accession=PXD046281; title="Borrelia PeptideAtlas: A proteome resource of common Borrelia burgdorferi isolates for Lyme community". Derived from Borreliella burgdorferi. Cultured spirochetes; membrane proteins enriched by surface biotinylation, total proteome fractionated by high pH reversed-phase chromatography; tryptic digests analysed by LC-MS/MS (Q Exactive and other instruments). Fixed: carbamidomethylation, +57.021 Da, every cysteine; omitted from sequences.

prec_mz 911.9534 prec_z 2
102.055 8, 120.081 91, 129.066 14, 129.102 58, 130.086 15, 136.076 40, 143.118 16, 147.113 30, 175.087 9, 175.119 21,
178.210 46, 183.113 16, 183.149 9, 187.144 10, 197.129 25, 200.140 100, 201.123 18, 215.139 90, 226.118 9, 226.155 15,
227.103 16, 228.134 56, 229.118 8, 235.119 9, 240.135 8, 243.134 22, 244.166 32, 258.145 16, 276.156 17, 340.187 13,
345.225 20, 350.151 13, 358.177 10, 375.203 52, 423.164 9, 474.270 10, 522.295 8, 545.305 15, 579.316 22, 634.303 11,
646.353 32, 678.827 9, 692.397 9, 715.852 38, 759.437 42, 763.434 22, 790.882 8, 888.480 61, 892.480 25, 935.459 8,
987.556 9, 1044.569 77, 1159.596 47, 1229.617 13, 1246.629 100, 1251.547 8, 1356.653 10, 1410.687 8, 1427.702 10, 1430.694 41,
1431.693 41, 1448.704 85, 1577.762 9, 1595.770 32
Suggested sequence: NLFW(ox)SDGVEITAEGIR - 99%
Elemental formula: C81H123N21O27; Monoisotopic mass: 1821.8897 Da; Error: +1.4 ppm; Share of listed intensity explained: 67%; Bonds covered: 13 of 15; Precursor neutral mass: 1821.892 Da; Residues the ladder does not order: N1-L2, G14-I15
Peak annotations: 175.119 = y1 | 345.225 = y3 | 474.270 = y4 | 545.305 = y5 | 646.353 = y6 | 759.437 = y7 | 888.480 = y8 | 987.556 = y9 | 1044.569 = y10 | 1159.596 = y11 | 1246.629 = y12 | 1448.704 = y13 | 1595.770 = y14 | 228.134 = b2 | 375.203 = b3 | 1430.694 = y13-H2O | 715.852 = y13-H2O 2+ | 1577.762 = y14-H2O | 358.177 = b3-NH3 | 200.140 = a2 | 187.144 = int IT-CO | 197.129 = int IT-H2O | 201.123 = int VE-CO | 215.139 = int IT | 229.118 = int VE | 243.134 = int EI | 350.151 = int FW(ox) | 102.055 = imm(E) | 120.081 = imm(F) | 1431.693 = y13-H2O isotope